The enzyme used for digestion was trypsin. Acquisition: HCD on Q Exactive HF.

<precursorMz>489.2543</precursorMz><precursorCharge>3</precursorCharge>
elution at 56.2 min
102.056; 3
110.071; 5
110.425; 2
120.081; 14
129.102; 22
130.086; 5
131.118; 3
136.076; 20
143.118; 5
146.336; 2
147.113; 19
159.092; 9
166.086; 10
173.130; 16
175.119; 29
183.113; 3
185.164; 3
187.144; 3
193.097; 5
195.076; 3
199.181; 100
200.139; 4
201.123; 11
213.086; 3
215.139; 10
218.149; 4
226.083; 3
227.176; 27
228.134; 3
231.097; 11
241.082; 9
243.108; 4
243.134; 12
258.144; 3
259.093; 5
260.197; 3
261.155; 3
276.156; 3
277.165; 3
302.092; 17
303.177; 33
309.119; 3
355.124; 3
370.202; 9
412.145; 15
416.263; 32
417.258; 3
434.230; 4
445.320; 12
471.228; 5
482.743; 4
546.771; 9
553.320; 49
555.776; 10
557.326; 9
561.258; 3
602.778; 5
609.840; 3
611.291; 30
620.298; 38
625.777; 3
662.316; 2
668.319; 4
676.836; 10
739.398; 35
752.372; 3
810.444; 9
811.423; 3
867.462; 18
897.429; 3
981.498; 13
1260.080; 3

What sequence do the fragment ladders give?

Precursor record: m/z 489.2543 | charge 3+ | neutral mass 1464.741 Da.

We read the y series from the C-terminus, starting from water plus a proton (19.018):
y1 175.119: +156.101 = R
y2 303.177: +128.058 = Q
y3 416.263: +113.086 = L/I
y4 553.320: +137.057 = H
y5 739.398: +186.078 = W
y6 810.444: +71.046 = A
y7 867.462: +57.018 = G
y8 981.498: +114.036 = N
MH+ - last y ion: 484.25 = residues not identified by this step

These singly charged ions give only part of the sequence: <gap 484.25>NGAWHLQR. L stands for leucine or isoleucine, which have the same mass.

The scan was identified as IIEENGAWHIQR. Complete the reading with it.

The gap of 484.25 is IIEE, calculated 484.253.
Whole peptide: calculated 1464.747 Da, measured 1464.741.

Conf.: confident
Peak identities: {"y1 +R": 175.119, "y2 +Q": 303.177, "y3 +I": 416.263, "y4 +H": 553.320, "y4^2": 277.165, "y5 +W": 739.398, "y5^2": 370.202, "y6 +A": 810.444, "y7 +G": 867.462, "y7^2": 434.230, "y8 +N": 981.498, "y9^2 +E": 555.776, "y10^2 +E": 620.298, "y11^2 +I": 676.836, "b2 +II": 227.176, "y8-NH3^2": 482.743, "y9-H2O^2": 546.771, "y10-H2O^2": 611.291, "y11-NH3^2": 668.319, "a2": 199.181, "int. IE-CO": 215.139, "int. EE-CO": 231.097, "int. EE-H2O": 241.082, "int. NGA": 243.108, "int. IE": 243.134, "int. EE": 259.093, "Imm-E": 102.056, "Imm-H": 110.071, "Imm-W": 159.092}